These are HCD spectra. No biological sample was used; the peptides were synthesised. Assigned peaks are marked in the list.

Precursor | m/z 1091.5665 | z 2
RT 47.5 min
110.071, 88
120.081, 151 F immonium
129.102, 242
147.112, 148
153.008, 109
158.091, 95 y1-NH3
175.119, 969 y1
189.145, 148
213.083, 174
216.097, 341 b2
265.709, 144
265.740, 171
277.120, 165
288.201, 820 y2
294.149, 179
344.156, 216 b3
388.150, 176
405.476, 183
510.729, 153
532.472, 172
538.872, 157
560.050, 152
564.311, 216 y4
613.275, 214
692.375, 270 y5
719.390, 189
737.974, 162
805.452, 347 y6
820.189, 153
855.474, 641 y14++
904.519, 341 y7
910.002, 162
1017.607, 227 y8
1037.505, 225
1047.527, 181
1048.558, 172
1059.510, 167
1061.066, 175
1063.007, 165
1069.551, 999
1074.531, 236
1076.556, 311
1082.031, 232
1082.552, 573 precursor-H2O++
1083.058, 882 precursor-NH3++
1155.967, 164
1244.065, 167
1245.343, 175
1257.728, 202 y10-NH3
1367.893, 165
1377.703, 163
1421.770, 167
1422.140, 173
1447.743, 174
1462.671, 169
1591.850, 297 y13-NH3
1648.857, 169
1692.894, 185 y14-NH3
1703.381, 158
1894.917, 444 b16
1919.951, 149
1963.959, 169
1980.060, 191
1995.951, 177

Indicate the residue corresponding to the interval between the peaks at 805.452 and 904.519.
The match is valine (V): gap 99.067, residue mass 99.068.

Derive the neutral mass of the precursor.
2181.118 Da, the result of (m/z minus 1.00728) times 2.

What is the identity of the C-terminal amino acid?
R (arginine).

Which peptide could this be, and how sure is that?
  SQQETGNYTRLVLQFELR (prob. 0.99)

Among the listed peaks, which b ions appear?
b2, b3 and b16.